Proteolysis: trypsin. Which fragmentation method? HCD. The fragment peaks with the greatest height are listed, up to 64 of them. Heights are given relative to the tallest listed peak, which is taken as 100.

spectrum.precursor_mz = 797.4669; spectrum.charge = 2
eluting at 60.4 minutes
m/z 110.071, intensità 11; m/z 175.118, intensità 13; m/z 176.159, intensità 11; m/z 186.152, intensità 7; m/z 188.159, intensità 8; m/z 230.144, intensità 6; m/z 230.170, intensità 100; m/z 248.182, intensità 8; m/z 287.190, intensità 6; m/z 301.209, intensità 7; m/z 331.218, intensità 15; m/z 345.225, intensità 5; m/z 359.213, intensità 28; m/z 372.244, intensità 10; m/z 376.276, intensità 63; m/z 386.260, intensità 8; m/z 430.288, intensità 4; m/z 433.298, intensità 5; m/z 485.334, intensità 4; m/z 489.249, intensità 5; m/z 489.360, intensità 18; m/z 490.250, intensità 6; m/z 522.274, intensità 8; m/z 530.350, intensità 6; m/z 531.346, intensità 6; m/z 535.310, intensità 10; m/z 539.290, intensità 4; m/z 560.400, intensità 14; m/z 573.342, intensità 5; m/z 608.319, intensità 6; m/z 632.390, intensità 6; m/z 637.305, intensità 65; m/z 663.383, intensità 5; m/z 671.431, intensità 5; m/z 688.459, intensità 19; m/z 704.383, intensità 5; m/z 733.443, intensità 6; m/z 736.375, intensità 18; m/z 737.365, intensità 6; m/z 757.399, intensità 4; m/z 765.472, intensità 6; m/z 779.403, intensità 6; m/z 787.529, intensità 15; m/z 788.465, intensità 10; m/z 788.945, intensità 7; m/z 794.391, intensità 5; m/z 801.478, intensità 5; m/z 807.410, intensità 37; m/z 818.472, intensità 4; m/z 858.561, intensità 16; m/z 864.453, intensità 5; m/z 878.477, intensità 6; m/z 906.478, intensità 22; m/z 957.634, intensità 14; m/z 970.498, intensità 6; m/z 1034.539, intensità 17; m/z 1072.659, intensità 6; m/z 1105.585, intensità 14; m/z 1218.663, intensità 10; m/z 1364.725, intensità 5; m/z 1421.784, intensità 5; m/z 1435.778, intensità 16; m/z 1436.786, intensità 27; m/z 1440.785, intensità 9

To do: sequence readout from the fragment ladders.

The precursor is at m/z 797.4669, its charge is 2+, and its neutral mass is 1592.919 Da.

y-ion ladder, read starting at the C-terminus, from H2O plus a proton (19.018):
y1 376.276: +357.258 = K(+229.16)
y2 489.360: +113.084 = L/I
y3 560.400: +71.040 = A
y4 688.459: +128.059 = Q
y5 787.529: +99.070 = V
y6 858.561: +71.032 = A
y7 957.634: +99.073 = V
y8 1072.659: +115.025 = D
Last y ion to whole peptide (MH+): 521.27 = tentatively E + Y, after taking off the terminal +229.16, order unknown

b ions, from the N-terminus, starting at a proton (1.007):
b1 359.213: +358.206 = E with the terminal +229.16
b2 522.274: +163.061 = Y
b3 637.305: +115.031 = D
b4 736.375: +99.070 = V
b5 807.410: +71.035 = A
b6 906.478: +99.068 = V
b7 1034.539: +128.061 = Q
b8 1105.585: +71.046 = A
b9 1218.663: +113.078 = L/I
(MH+ - H2O) less the final b ion: 357.25 = K(+229.16)

So the match is [TMT6plex]-EYDVAVQAIK[TMT6plex], and its mass works out to 1592.918 Da. Note that the steps do not separate L from I.

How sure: 0.99
Fragment matches: cleaved tag = 230.170, b3 = 637.305, y1 = 376.276, b5 = 807.410, b1 = 359.213, b6 = 906.478, y4 = 688.459, y2 = 489.360, b4 = 736.375, b7 = 1034.539, y6 = 858.561, y5 = 787.529, a1 = 331.218, y3 = 560.400, b8 = 1105.585, y7 = 957.634, precursor-H2O(2+) = 788.465, b9 = 1218.663, b2 = 522.274, precursor-NH3(2+) = 788.945, y8 = 1072.659, y4-NH3 = 671.431